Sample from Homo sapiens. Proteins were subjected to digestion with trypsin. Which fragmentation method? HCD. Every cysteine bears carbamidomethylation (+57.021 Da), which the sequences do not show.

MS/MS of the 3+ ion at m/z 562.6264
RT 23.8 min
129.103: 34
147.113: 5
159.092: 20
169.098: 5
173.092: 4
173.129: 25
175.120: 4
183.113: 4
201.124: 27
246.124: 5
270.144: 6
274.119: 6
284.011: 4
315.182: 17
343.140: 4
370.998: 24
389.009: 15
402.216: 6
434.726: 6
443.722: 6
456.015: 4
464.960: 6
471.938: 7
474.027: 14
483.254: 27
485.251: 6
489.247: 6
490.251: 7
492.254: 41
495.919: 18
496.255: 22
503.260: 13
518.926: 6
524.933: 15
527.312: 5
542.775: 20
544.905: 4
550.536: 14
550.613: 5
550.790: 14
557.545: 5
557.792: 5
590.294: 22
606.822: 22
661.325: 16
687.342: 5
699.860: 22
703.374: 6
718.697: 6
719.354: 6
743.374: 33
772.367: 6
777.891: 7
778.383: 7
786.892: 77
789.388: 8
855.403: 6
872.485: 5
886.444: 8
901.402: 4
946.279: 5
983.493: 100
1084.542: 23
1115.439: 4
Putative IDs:
* ISSWKTPPQENRDK, 99%
Modified residues: none
Calculated mass: 1684.8533 Da
Share of listed intensity explained: 71%
From protein: T-complex protein 10A homolog 1 (TCP10L, Q8TDR4)
Position in protein: 175-188
Fragment matches: {"y1-H2O": 129.103, "y1": 147.113, "immonium W": 159.092, "a2": 173.129, "b2-H2O": 183.113, "b2": 201.124, "int(SW-CO)": 246.124, "b3-H2O": 270.144, "int(SW)": 274.119, "int(WK)": 315.182, "int(SWK)": 402.216, "y7^2": 443.722, "int(SSWK)": 489.247, "y8^2": 492.254, "y12^3": 495.919, "y12^3 13C": 496.255, "int(SWKT)": 503.260, "y13^3": 524.933, "y9^2": 542.775, "y10^2": 606.822, "y5": 661.325, "y11^2": 699.860, "b6": 703.374, "y12^2": 743.374, "y6-NH3": 772.367, "y13-H2O^2": 777.891, "y13-NH3^2": 778.383, "y13^2": 786.892, "y6": 789.388, "y7": 886.444, "y8": 983.493, "y9": 1084.542}